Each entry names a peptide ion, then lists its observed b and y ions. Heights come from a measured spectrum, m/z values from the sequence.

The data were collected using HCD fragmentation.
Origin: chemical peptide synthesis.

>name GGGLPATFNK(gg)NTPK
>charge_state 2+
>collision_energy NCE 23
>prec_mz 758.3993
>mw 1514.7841
|m/z|height|ion|
|-----|-----|-----|
|172.072|10|b3|
|244.166|60|y2|
|285.156|110|b4|
|345.213|20|y3|
|382.208|20|b5|
|453.246|40|b6|
|459.256|10|y4|
|554.293|30|b7|
|616.325|999|y10^2+|
|672.867|20|y11^2+|
|701.378|80|y12^2+|
|729.889|10|y13^2+|
|815.437|50|y6|
|962.505|70|y7|
|1063.553|80|y8|
|1134.590|40|y9|
|1231.643|420|y10|
|1272.633|30|b12|

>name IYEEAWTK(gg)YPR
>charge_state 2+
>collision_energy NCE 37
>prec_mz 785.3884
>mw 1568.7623
|m/z|height|ion|
|-----|-----|-----|
|175.119|170|y1|
|272.172|410|y2|
|277.155|350|b2|
|406.197|200|b3|
|435.235|250|y3|
|535.240|50|b4|
|677.373|450|y4|
|778.421|959|y5|
|964.500|999|y6|
|1035.537|929|y7|
|1164.580|579|y8|
|1293.622|719|y9|
|1456.686|160|y10|

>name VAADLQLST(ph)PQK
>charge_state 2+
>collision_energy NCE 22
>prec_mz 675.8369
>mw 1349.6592
|m/z|height|ion|
|-----|-----|-----|
|147.113|110|y1|
|171.113|639|b2|
|242.150|320|b3|
|357.177|509|b4|
|372.224|539|y3|
|470.261|460|b5|
|497.752|130|y8^2+|
|553.238|460|y4|
|590.784|569|y10^2+|
|598.320|519|b6|
|626.303|639|y11^2+|
|640.270|889|y5|
|711.404|480|b7|
|753.354|999|y6|
|798.436|220|b8|
|881.413|709|y7|
|994.497|569|y8|
|1109.524|619|y9|
|1180.561|919|y10|
|1204.561|140|b11|
|1251.598|110|y11|

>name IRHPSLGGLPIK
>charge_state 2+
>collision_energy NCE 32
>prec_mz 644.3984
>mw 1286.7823
|m/z|height|ion|
|-----|-----|-----|
|147.113|464|y1|
|260.197|143|y2|
|270.192|178|b2|
|357.250|856|y3|
|407.251|143|b3|
|409.735|321|b8^2+|
|466.277|428|b9^2+|
|470.334|36|y4|
|514.804|285|b10^2+|
|571.346|71|b11^2+|
|584.377|71|y6|
|704.420|36|b6|
|818.463|250|b8|
|881.545|143|y9|
|931.547|999|b9|
|1018.604|107|y10|
|1141.684|143|b11|

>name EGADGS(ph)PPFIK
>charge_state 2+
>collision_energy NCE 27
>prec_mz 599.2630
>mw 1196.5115
|m/z|height|ion|
|-----|-----|-----|
|147.113|440|y1|
|187.071|180|b2|
|258.108|70|b3|
|260.197|160|y2|
|407.265|90|y3|
|470.712|30|y8^2+|
|504.318|190|y4|
|601.371|999|y5|
|825.391|280|y7|
|940.418|340|y8|
|1011.455|50|y9|

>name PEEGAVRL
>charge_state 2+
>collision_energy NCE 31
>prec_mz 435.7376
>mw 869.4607
|m/z|height|ion|
|-----|-----|-----|
|132.102|20|y1|
|227.103|360|b2|
|288.203|100|y2|
|356.145|60|b3|
|370.190|30|b7^2+|
|387.271|40|y3|
|458.309|30|y4|
|515.330|420|y5|
|644.373|959|y6|
|739.373|20|b7|
|773.415|999|y7|

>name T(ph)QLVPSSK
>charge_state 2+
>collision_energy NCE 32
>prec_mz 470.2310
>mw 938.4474
|m/z|height|ion|
|-----|-----|-----|
|147.113|60|y1|
|234.145|90|y2|
|259.153|10|y5^2+|
|310.080|20|b2|
|321.177|60|y3|
|379.724|20|y7^2+|
|418.230|999|y4|
|517.298|370|y5|
|630.382|350|y6|
|758.441|100|y7|

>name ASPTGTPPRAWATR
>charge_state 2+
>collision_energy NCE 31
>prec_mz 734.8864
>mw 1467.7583
|m/z|height|ion|
|-----|-----|-----|
|159.076|62|b2|
|175.119|937|y1|
|256.129|125|b3|
|276.167|125|y2|
|347.204|62|y3|
|357.177|312|b4|
|414.198|62|b5|
|477.767|500|y8^2+|
|515.246|219|b6|
|528.291|94|y9^2+|
|533.283|62|y4|
|556.802|94|y10^2+|
|604.320|156|y5|
|647.831|468|b13^2+|
|655.852|999|y12^2+|
|699.368|250|y13^2+|
|936.490|94|b10|
|954.527|156|y8|
|1112.596|31|y10|
|1122.569|31|b11|
|1193.606|62|b12|
|1294.654|406|b13|

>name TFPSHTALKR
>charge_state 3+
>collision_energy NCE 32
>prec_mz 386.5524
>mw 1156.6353
|m/z|height|ion|
|-----|-----|-----|
|175.119|529|y1|
|244.171|20|y4^2+|
|249.123|160|b2|
|294.695|10|y5^2+|
|303.214|70|y2|
|363.224|619|y6^2+|
|406.741|480|y7^2+|
|416.298|130|y3|
|455.267|619|y8^2+|
|487.335|450|y4|
|528.801|20|y9^2+|
|588.383|999|y5|
|725.442|250|y6|
|812.474|330|y7|

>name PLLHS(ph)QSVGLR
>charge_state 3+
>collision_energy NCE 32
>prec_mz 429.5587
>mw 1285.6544
|m/z|height|ion|
|-----|-----|-----|
|175.119|649|y1|
|211.144|240|b2|
|231.147|100|b4^2+|
|288.203|50|y2|
|324.228|50|b3|
|330.195|80|y6^2+|
|345.224|999|y3|
|422.192|60|b7^2+|
|444.293|569|y4|
|482.224|380|y8^2+|
|531.325|649|y5|
|595.308|60|y10^2+|
|659.383|380|y6|
|826.382|130|y7|

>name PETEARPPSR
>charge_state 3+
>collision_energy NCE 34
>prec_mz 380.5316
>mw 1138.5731
|m/z|height|ion|
|-----|-----|-----|
|175.119|170|y1|
|227.103|90|b2|
|228.632|60|y4^2+|
|262.151|10|y2|
|306.682|10|y5^2+|
|328.150|10|b3|
|342.201|470|y6^2+|
|342.669|10|b6^2+|
|359.204|50|y3|
|406.722|70|y7^2+|
|439.722|10|b8^2+|
|456.257|380|y4|
|457.246|779|y8^2+|
|521.767|999|y9^2+|

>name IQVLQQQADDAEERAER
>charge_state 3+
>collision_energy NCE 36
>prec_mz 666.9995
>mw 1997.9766
|m/z|height|ion|
|-----|-----|-----|
|175.119|360|y1|
|242.150|999|b2|
|341.218|300|b3|
|430.715|200|y7^2+|
|488.228|180|y8^2+|
|645.289|200|y11^2+|
|660.342|70|y5|
|709.319|230|y12^2+|
|773.348|210|y13^2+|
|829.890|749|y14^2+|
|860.422|240|y7|
|879.424|909|y15^2+|
|943.454|100|y16^2+|
|975.449|90|y8|

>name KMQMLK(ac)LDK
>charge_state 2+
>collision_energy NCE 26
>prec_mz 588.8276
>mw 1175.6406
|m/z|height|ion|
|-----|-----|-----|
|147.113|240|y1|
|260.143|100|b2|
|262.140|210|y2|
|375.224|140|y3|
|388.201|80|b3|
|401.719|20|b6^2+|
|519.242|30|b4|
|524.780|90|y8^2+|
|545.329|160|y4|
|632.326|90|b5|
|658.413|170|y5|
|789.454|340|y6|
|802.431|150|b6|
|915.515|170|b7|
|917.512|689|y7|
|1030.542|330|b8|
|1048.553|999|y8|

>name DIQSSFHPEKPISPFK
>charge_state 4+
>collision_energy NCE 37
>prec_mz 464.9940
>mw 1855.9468
|m/z|height|ion|
|-----|-----|-----|
|147.113|509|y1|
|196.121|20|y3^2+|
|229.118|280|b2|
|294.181|360|y2|
|344.705|260|y6^2+|
|348.203|20|y9^3+|
|357.177|30|b3|
|391.234|999|y3|
|393.889|50|y10^3+|
|408.753|40|y7^2+|
|442.912|20|y11^3+|
|471.922|20|y12^3+|
|478.266|909|y4|
|521.800|320|y9^2+|
|590.330|100|y10^2+|
|591.350|240|y5|
|688.403|959|y6|
|707.380|40|y12^2+|
|750.896|70|y13^2+|
|816.498|210|y7|
|945.540|100|y8|
|1042.593|430|y9|